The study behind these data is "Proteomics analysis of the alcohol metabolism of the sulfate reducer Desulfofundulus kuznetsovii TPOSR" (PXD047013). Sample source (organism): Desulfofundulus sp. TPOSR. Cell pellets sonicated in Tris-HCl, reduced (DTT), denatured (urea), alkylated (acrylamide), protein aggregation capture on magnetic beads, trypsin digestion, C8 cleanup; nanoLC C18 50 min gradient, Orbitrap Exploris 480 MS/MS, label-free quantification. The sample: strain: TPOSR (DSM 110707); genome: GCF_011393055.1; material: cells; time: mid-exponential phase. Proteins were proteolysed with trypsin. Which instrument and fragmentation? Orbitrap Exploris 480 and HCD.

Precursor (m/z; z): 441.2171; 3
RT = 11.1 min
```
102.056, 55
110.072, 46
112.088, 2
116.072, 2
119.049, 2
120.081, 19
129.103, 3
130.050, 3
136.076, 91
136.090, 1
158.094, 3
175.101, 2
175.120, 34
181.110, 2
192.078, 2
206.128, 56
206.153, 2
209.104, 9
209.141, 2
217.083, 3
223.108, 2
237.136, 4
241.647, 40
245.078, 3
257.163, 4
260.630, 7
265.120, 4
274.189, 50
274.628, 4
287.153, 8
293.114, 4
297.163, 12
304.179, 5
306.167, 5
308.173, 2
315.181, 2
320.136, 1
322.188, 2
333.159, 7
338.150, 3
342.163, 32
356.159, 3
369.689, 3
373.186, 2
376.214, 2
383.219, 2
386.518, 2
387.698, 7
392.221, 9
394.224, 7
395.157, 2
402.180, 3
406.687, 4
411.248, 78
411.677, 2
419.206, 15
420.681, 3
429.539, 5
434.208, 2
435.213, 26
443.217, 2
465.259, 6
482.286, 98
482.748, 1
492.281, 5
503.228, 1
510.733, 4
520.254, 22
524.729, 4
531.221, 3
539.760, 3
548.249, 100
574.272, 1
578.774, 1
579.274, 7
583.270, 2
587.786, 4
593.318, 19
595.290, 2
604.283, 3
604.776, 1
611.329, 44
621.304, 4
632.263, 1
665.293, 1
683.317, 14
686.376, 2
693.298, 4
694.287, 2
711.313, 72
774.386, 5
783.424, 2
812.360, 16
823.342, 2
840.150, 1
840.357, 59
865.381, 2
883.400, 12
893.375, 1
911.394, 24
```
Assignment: FRDEYEAHVR
Certainty: near certain, 99%
Formula: C58H84N18O18 | Mass error: +6.3 ppm | Explained intensity: 89% | Protein match: NADH-quinone oxidoreductase subunit F (SAMN02745219_02957, A0A1M6KRM0) | Termini: one end was not made by the enzyme | Order not fixed by the main ion series: none
Labelled peaks: 102.056 [imm. E], 110.072 [imm. H], 112.088 [imm. R-NH3], 120.081 [imm. F], 136.076 [imm. Y], 158.094 [y1-NH3], 175.120 [y1], 181.110 [int AH-CO], 206.128 [y3^2+], 209.104 [int AH], 209.141 [int HV-CO], 217.083 [int DE-CO], 237.136 [int HV], 241.647 [y4^2+], 245.078 [int DE], 257.163 [y2-NH3], 265.120 [int EY-CO], 274.189 [y2], 274.628 [b4^2+], 287.153 [b2-NH3], 293.114 [int EY], 297.163 [y5-H2O^2+], 304.179 [b2], 306.167 [y5^2+], 308.173 [int AHV], 320.136 [int EAH-H2O], 338.150 [int EAH], 356.159 [b5^2+], 387.698 [y6^2+], 394.224 [y3-NH3], 402.180 [b3-NH3], 411.248 [y3], 411.677 [b6-H2O^2+], 419.206 [b3], 420.681 [b6^2+], 435.213 [parent-H2O^3+], 443.217 [y7-H2O^2+], 465.259 [y4-NH3], 482.286 [y4], 520.254 [a4], 524.729 [b8^2+], 531.221 [b4-NH3], 548.249 [b4], 579.274 [y9-NH3^2+], 587.786 [y9^2+], 593.318 [y5-H2O], 611.329 [y5], 683.317 [a5], 693.298 [b5-H2O], 694.287 [b5-NH3], 711.313 [b5], 774.386 [y6], 812.360 [a6], 840.357 [b6], 883.400 [a7], 893.375 [b7-H2O], 911.394 [b7]